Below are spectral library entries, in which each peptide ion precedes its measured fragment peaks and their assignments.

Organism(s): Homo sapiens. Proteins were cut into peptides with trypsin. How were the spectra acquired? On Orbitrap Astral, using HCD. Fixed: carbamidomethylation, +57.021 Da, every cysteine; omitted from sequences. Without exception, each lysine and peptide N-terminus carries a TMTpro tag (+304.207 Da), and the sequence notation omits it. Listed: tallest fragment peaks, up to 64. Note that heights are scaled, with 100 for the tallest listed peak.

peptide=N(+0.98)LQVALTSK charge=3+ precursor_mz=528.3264
120.081	5	?
157.134	7	?
171.075	5	?
171.113	4	internal-VA
209.652	4	?
215.138	4	internal-LT
233.180	4	?
274.669	5	?
302.191	9	?
305.214	10	intact tag
331.195	39	?
345.141	4	?
367.738	4	y4-H2O^2
380.730	19	?
385.264	6	?
388.289	9	?
393.909	8	?
416.241	5	?
420.241	21	b1
427.733	4	?
449.235	4	?
451.319	44	y1
488.234	5	?
491.291	3	?
505.795	5	?
533.325	17	b2
538.351	68	y2
548.300	10	?
550.351	23	?
561.886	5	?
564.404	7	?
590.358	4	?
595.376	3	?
604.307	4	?
606.376	4	?
633.392	4	a3
634.373	22	?
639.398	21	y3
649.379	5	?
651.847	4	?
652.031	4	?
660.179	13	?
660.383	9	?
661.382	100	b3
731.733	7	?
732.453	10	a4
734.466	8	y4-H2O
738.361	4	?
741.366	5	?
752.483	5	y4
760.451	28	b4
797.961	6	?
805.508	8	y5-H2O
810.491	5	?
817.503	5	?
823.526	6	y5
831.488	36	b5
858.434	4	?
892.456	4	?
906.500	6	?
932.525	4	?
952.035	4	?
1033.544	7	?
1295.127	5	?
Certainty: 0.99

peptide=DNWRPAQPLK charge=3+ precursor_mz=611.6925
159.091	4	W immonium
169.098	3	?
176.159	3	?
230.170	14	?
232.177	4	?
233.181	6	?
294.191	6	?
297.155	6	?
305.213	9	intact tag
323.225	3	?
388.286	3	?
407.276	3	?
418.298	3	?
420.241	12	b1
432.292	3	?
438.733	5	b4^2
451.318	17	y1
462.298	3	?
504.329	3	?
507.293	3	?
534.281	8	b2
547.323	4	?
554.844	3	?
572.813	7	?
586.810	4	b7^2
606.684	4	?
642.334	3	?
661.455	24	y3
677.879	3	?
692.372	3	a3
701.386	4	?
707.415	17	y9^2
720.366	5	b3
724.437	4	?
741.905	3	?
764.930	4	?
794.468	3	?
801.970	3	?
802.452	7	?
829.455	6	?
835.994	7	?
836.463	24	?
836.986	15	?
838.469	100	?
853.476	3	?
859.436	5	b4-NH3
957.611	8	y6
1225.615	4	?
1243.634	6	?
1256.693	13	?
1382.750	3	b9
1446.765	9	?
1447.790	4	?
1500.784	11	?
1510.796	9	?
1511.800	9	?
1512.830	8	?
1516.823	5	?
1518.805	63	?
1520.836	11	?
1522.828	11	?
1528.779	4	?
1546.795	17	?
1547.824	5	?
Certainty: 0.99